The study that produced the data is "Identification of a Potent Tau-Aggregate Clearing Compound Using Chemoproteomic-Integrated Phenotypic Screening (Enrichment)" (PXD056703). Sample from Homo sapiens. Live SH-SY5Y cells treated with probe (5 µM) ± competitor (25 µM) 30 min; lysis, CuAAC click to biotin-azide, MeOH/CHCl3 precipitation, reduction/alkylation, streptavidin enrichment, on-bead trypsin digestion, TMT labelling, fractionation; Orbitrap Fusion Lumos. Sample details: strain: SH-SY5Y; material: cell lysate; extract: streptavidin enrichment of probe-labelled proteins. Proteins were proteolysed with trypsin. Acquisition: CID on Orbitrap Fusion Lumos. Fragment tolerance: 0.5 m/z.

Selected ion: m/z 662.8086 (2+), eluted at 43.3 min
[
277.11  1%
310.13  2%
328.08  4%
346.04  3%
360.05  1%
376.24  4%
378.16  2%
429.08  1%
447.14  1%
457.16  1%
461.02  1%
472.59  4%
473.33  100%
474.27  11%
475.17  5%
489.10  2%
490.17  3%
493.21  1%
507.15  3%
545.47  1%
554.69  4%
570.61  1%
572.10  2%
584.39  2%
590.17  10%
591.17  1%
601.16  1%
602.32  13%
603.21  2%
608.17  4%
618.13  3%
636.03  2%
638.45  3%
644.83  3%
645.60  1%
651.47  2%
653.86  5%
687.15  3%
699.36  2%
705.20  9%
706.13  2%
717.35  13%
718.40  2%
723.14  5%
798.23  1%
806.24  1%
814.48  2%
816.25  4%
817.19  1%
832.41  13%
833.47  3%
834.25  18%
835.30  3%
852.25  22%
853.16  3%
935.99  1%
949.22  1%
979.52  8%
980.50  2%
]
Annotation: b3-H2O+ at 328.08, b3+ at 346.04, y1+ at 376.24, y2+ at 473.33, y2+ isotope at 474.27, y6++ at 490.17, y7++ at 554.69, b5-H2O+ at 590.17, b5-H2O+ isotope at 591.17, y3+ at 602.32, y3+ isotope at 603.21, b5+ at 608.17, p-H2O++ at 653.86, y4-H2O+ at 699.36, b6-H2O+ at 705.20, b6-H2O+ isotope at 706.13, y4+ at 717.35, y4+ isotope at 718.40, b6+ at 723.14, y5+ at 832.41, y5+ isotope at 833.47, b7-H2O+ at 834.25, b7-H2O+ isotope at 835.30, b7+ at 852.25, b7+ isotope at 853.16, y6+ at 979.52, y6+ isotope at 980.50
Leading candidate: ESEFDDEPK[TMT6plex]
P(correct): 0.99
Could also be: none found
Modified residues: a TMT 6/10/11-plex tag on K9; Molecular formula: C54[13C]4H86N11[15N]O23; Backbone bonds with an ion: 7 of 8; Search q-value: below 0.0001; Species: Homo sapiens; Observed mass: 1323.603 Da; Residues the ladder does not order: E1-S2